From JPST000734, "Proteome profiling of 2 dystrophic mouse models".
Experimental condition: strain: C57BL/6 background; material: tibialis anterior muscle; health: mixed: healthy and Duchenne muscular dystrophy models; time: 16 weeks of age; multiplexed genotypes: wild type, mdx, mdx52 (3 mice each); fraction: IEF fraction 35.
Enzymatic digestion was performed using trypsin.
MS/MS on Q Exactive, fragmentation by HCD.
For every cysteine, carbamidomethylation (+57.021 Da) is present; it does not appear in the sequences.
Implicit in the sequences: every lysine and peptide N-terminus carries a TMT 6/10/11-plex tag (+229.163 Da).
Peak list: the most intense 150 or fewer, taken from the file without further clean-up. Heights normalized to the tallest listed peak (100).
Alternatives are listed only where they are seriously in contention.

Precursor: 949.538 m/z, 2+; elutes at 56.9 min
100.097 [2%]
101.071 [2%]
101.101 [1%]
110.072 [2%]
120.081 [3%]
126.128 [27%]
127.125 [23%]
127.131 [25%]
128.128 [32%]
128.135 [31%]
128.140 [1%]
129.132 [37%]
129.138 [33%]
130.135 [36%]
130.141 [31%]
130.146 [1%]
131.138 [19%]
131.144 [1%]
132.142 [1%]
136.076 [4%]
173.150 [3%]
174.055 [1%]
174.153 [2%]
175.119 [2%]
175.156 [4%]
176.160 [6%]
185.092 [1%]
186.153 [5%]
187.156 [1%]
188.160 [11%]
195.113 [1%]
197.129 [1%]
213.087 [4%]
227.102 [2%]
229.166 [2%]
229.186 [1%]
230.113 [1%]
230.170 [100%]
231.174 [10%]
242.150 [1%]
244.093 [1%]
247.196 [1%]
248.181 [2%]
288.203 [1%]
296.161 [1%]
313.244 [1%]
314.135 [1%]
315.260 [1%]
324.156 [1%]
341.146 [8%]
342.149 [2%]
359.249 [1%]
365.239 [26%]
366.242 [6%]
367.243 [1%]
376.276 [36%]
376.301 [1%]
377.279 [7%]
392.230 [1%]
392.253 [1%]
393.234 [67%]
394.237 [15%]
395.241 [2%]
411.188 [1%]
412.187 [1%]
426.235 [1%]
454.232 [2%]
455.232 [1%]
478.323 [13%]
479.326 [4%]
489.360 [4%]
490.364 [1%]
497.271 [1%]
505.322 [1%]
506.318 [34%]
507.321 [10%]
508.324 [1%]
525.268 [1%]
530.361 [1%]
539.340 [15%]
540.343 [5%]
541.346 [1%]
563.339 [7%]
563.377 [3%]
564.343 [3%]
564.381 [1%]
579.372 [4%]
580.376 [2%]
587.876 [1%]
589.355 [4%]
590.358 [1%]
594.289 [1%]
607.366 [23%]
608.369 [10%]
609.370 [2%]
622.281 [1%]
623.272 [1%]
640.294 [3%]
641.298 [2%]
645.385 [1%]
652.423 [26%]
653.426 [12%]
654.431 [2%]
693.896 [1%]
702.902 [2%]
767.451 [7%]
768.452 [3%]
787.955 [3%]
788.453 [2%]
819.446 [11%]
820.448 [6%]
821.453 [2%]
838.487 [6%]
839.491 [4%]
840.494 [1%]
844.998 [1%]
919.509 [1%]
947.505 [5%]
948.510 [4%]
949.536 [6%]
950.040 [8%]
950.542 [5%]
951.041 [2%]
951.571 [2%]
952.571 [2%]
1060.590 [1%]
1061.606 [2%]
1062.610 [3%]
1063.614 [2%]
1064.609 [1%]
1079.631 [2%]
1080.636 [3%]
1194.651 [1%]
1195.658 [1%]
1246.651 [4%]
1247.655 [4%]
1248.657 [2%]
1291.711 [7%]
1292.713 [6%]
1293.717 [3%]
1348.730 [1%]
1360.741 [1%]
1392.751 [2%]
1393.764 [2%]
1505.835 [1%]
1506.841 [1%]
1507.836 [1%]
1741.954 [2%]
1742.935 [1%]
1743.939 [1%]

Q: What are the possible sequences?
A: YITPDQLADLYK (0.99)

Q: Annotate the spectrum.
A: 101.07 (imm(Q)), 126.13 (reporter ion), 127.13 (reporter ion), 127.13 (reporter ion), 128.13 (reporter ion), 128.14 (reporter ion), 128.14 (reporter ion), 129.13 (reporter ion), 129.14 (reporter ion), 130.14 (reporter ion), 130.14 (reporter ion), 130.15 (reporter ion), 131.14 (reporter ion), 131.14 (reporter ion), 132.14 (reporter ion isotope), 136.08 (imm(Y)), 185.09 (int PD-28), 213.09 (int PD), 230.17 (whole tag), 231.17 (whole tag isotope), 242.15 (int QL), 244.09 (int DQ), 314.14 (int TPD), 341.15 (int PDQ), 342.15 (int PDQ isotope), 359.25 (y1-17), 365.24 (a1), 366.24 (a1 isotope), 367.24 (a1 2nd isotope), 376.28 (y1), 377.28 (y1 isotope), 393.23 (b1), 394.24 (b1 isotope), 395.24 (b1 2nd isotope), 454.23 (int PDQL), 455.23 (int PDQL isotope), 478.32 (a2), 479.33 (a2 isotope), 506.32 (b2), 507.32 (b2 isotope), 508.32 (b2 2nd isotope), 525.27 (int PDQLA), 539.34 (y2), 540.34 (y2 isotope), 541.35 (y2 2nd isotope), 579.37 (a3), 580.38 (a3 isotope), 589.36 (b3-18), 590.36 (b3-18 isotope), 607.37 (b3), 608.37 (b3 isotope), 609.37 (b3 2nd isotope), 640.29 (int PDQLAD), 641.30 (int PDQLAD isotope), 652.42 (y3), 653.43 (y3 isotope), 654.43 (y3 2nd isotope), 767.45 (y4), 768.45 (y4 isotope), 819.45 (b5), 820.45 (b5 isotope), 821.45 (b5 2nd isotope), 838.49 (y5), 839.49 (y5 isotope), 840.49 (y5 2nd isotope), 919.51 (a6), 947.51 (b6), 948.51 (b6 isotope), 949.54 (prec^2), 950.04 (prec^2 isotope), 950.54 (prec^2 2nd isotope), 951.04 (prec^2 3rd isotope), 951.57 (y6), 952.57 (y6 isotope), 1060.59 (b7), 1062.61 (y7-17), 1063.61 (y7-17 isotope), 1064.61 (y7-17 2nd isotope), 1079.63 (y7), 1080.64 (y7 isotope), 1194.65 (y8), 1195.66 (y8 isotope), 1246.65 (b9), 1247.66 (b9 isotope), 1248.66 (b9 2nd isotope), 1291.71 (y9), 1292.71 (y9 isotope), 1293.72 (y9 2nd isotope), 1392.75 (y10), 1393.76 (y10 isotope), 1505.84 (y11)

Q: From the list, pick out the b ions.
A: b1, b2, b3, b5, b6, b7 and b9.